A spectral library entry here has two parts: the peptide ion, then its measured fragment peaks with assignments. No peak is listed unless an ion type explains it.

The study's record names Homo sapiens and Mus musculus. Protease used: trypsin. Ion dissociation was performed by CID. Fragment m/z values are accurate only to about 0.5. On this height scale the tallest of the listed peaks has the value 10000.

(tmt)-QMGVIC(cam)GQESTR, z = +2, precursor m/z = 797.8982
Peak: 358.28, Intensity: 9087 "b1"
Peak: 359.36, Intensity: 1116 "b1 13C"
Peak: 363.27, Intensity: 2898 "y3"
Peak: 475.15, Intensity: 1655 "y4-NH3"
Peak: 489.42, Intensity: 3977 "b2"
Peak: 546.20, Intensity: 2703 "b3"
Peak: 617.21, Intensity: 1522 "a4"
Peak: 620.24, Intensity: 1714 "y5"
Peak: 645.27, Intensity: 10000 "b4"
Peak: 646.19, Intensity: 1876 "b4 13C"
Peak: 677.14, Intensity: 1934 "y6"
Peak: 758.17, Intensity: 4607 "b5"
Peak: 837.22, Intensity: 2815 "y7"
Peak: 838.30, Intensity: 1930 "y7 13C"
Peak: 950.44, Intensity: 5693 "y8"
Peak: 951.51, Intensity: 1443 "y8 13C"
Peak: 1049.50, Intensity: 1855 "y9"
Peak: 1103.58, Intensity: 2837 "b8"
Peak: 1106.48, Intensity: 8457 "y10"
Peak: 1107.38, Intensity: 2642 "y10 13C"
Peak: 1232.44, Intensity: 7832 "b9"
Peak: 1233.42, Intensity: 1813 "b9 13C"
Peak: 1237.38, Intensity: 8584 "y11"
Peak: 1238.26, Intensity: 3650 "y11 13C"
Peak: 1420.58, Intensity: 1075 "b11"
Certainty: 99%